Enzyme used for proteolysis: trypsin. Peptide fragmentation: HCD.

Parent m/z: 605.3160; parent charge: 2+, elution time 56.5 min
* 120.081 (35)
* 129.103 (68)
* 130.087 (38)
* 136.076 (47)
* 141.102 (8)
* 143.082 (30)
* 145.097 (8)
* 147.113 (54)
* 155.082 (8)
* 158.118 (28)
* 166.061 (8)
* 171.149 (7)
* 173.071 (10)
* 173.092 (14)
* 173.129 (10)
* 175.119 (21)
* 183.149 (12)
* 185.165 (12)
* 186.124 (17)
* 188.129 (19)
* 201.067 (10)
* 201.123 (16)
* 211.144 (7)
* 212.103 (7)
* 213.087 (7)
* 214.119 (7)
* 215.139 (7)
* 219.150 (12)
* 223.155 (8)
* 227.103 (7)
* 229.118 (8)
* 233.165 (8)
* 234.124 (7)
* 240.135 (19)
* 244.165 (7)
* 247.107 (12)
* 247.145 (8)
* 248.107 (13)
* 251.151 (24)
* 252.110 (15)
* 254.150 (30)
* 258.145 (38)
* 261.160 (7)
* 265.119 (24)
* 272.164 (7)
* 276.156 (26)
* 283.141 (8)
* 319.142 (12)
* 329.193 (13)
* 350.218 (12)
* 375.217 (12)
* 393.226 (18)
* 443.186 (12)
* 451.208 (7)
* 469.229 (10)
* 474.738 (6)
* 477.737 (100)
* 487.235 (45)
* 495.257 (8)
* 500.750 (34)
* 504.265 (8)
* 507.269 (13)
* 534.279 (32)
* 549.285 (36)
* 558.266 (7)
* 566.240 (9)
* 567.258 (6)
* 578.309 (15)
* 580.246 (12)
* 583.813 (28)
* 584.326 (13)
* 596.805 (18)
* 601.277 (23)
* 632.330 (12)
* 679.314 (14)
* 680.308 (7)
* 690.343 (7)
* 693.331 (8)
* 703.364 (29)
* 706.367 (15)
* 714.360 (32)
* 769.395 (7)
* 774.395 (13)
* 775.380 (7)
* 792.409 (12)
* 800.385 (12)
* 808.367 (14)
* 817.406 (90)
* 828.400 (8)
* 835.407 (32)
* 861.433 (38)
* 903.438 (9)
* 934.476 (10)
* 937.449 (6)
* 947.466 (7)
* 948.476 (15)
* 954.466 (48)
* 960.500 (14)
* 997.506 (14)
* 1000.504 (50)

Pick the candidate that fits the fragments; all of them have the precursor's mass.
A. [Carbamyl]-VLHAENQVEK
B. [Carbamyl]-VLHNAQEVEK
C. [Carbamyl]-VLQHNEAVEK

Answer: B

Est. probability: 0.99
Interpreted peaks: y1-H2O+ (129.103), y1-NH3+ (130.087), b1+ (143.082), y1+ (147.113), y2-H2O+ (258.145), y2+ (276.156), b3+ (393.226), internal HNAQ (451.208), y8++ (477.737), y4+ (504.265), b4+ (507.269), y9++ (534.279), b5+ (578.309), prec-NH3++ (596.805), y5+ (632.330), y6+ (703.364), b6+ (706.367), y7-NH3+ (800.385), y7+ (817.406), b7+ (835.407), b8+ (934.476), y8+ (954.466)